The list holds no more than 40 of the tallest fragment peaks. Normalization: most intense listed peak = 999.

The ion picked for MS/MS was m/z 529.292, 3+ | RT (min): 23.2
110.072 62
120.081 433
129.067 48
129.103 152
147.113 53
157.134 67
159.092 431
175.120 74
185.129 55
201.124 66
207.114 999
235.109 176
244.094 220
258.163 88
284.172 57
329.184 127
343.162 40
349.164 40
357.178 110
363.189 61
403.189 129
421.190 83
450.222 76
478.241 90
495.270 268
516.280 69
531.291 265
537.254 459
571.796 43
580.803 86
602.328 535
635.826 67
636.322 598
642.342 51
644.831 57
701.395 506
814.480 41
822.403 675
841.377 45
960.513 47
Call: ALIQEAGADLKTAER (fairly confident)
Chemical formula: C67H116N20O24 | Calculated mass: 1584.8471 Da | Explained intensity: 15% | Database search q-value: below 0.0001 | From protein: Anaerobic Ribonucleoside-triphosphate reductase (nrdD, Q6M0P2) | Protein positions: 112-126 | Organism: Methanococcus maripaludis
Fragment ions: 175.120 (y1); 960.513 (y9); 516.280 (y10++); 580.803 (y11++); 644.831 (y12++); 185.129 (b2); 571.796 (y11-H2O++); 635.826 (y12-H2O++); 636.322 (y12-NH3++); 157.134 (a2)
Probably mixed in: SFWVSSSEK/2 at m/z 528.76, with 147.113 (y1); 235.109 (b2); 363.189 (y3); 421.190 (b3); 450.222 (y4); 537.254 (y5); 822.403 (y7)

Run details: The study covers Nitratidesulfovibrio vulgaris str. Hildenborough and Methanococcus maripaludis S2. Sample conditions: material: whole cells; medium: CCMA medium, anaerobic, 37 °C; time: stationary phase. The digest was prepared with trypsin. Instrument and fragmentation method: Orbitrap Exploris 480, HCD.